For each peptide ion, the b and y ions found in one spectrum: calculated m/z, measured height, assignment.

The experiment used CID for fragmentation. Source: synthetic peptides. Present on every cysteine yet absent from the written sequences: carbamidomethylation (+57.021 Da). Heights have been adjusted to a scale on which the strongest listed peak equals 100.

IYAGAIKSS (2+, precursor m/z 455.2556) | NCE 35
193.082   8 "y2"
253.153   2 "y5++"
277.155   45 "b2"
321.177   8 "y3"
348.192   18 "b3"
359.218   1 "b7++"
398.714   4 "y8++"
402.734   6 "b8++"
405.213   3 "b4"
434.261   18 "y4"
476.250   6 "b5"
505.298   4 "y5"
562.320   27 "y6"
589.334   12 "b6"
633.357   100 "y7"
717.429   13 "b7"
796.420   6 "y8"
804.461   7 "b8"

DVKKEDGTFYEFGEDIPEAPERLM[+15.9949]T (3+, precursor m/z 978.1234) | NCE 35
530.261   11 "y9++"
536.286   1 "y4"
586.803   2 "y10++"
600.335   1 "b5"
715.362   8 "b6"
730.341   2 "b12++"
737.348   1 "y13++"
758.851   1 "b13++"
762.381   27 "y6"
772.384   2 "b7"
810.882   2 "y14++"
823.373   6 "b14++"
833.419   14 "y7"
880.886   19 "b15++"
937.428   61 "b16++"
956.935   12 "y16++"
962.461   5 "y8"
1020.500   5 "b9"
1050.476   7 "b18++"
1059.514   100 "y9"
1085.994   16 "b19++"
1109.504   4 "y19++"
1172.598   8 "y10"
1183.563   3 "b10"
1199.042   1 "b21++"
1277.093   5 "b22++"
1287.625   5 "y11"
1295.586   3 "y22++"
1312.606   4 "b11"
1333.635   5 "b23++"
1459.674   2 "b12"
1473.689   3 "y13"
1873.849   5 "b16"

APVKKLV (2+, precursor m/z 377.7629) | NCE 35
118.086   5 "y1"
169.097   9 "b2"
231.170   4 "y2"
244.184   1 "y4++"
262.681   4 "b5++"
268.166   4 "b3"
293.718   8 "y5++"
319.223   30 "b6++"
342.244   100 "y6++"
359.265   14 "y3"
396.261   2 "b4"
487.360   12 "y4"
524.355   6 "b5"
586.429   22 "y5"
637.440   18 "b6"
683.481   4 "y6"

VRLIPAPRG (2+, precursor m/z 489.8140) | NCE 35
200.619   5 "y4++"
241.676   5 "b4++"
249.145   2 "y5++"
256.177   17 "b2"
305.687   2 "y6++"
325.721   4 "b6++"
329.193   8 "y3"
362.229   3 "y7++"
369.261   10 "b3"
374.247   6 "b7++"
400.230   6 "y4"
440.280   18 "y8++"
452.298   78 "b8++"
482.345   73 "b4"
497.283   52 "y5"
579.398   12 "b5"
610.367   100 "y6"
650.435   57 "b6"
723.451   59 "y7"
747.488   2 "b7"

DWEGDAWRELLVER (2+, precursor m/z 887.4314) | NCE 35
403.230   1 "y3"
516.314   2 "y4"
586.333   38 "y9++"
629.398   6 "y5"
643.846   2 "y10++"
672.357   15 "y11++"
674.242   2 "b6"
736.878   2 "y12++"
758.441   4 "y6"
829.918   100 "y13++"
860.321   4 "b7"
1016.422   1 "b8"
1145.465   3 "b9"
1258.549   2 "b10"
1371.633   2 "b11"
1470.701   2 "b12"
1599.744   5 "b13"

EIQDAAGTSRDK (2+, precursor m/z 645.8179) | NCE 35
243.134   3 "b2"
262.140   4 "y2"
332.175   2 "y6++"
367.693   2 "y7++"
371.193   5 "b3"
403.212   30 "y8++"
418.241   6 "y3"
460.725   6 "y9++"
486.219   13 "b4"
505.273   22 "y4"
515.252   20 "b10++"
524.755   54 "y10++"
557.257   10 "b5"
572.765   4 "b11++"
581.297   40 "y11++"
606.321   25 "y5"
628.294   46 "b6"
663.342   99 "y6"
685.315   3 "b7"
734.379   83 "y7"
786.363   3 "b8"
805.416   100 "y8"
920.443   55 "y9"
1029.496   10 "b10"
1048.502   20 "y10"
1144.523   23 "b11"

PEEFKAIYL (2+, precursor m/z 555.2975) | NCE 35
227.103   47 "b2"
295.165   68 "y2"
356.145   24 "b3"
408.249   11 "y3"
442.250   24 "y7++"
479.286   5 "y4"
489.750   100 "b8++"
503.214   24 "b4"
506.771   13 "y8++"
607.381   8 "y5"
631.309   18 "b5"
702.346   16 "b6"
754.450   39 "y6"
815.430   89 "b7"
883.492   82 "y7"
978.493   34 "b8"
1012.535   21 "y8"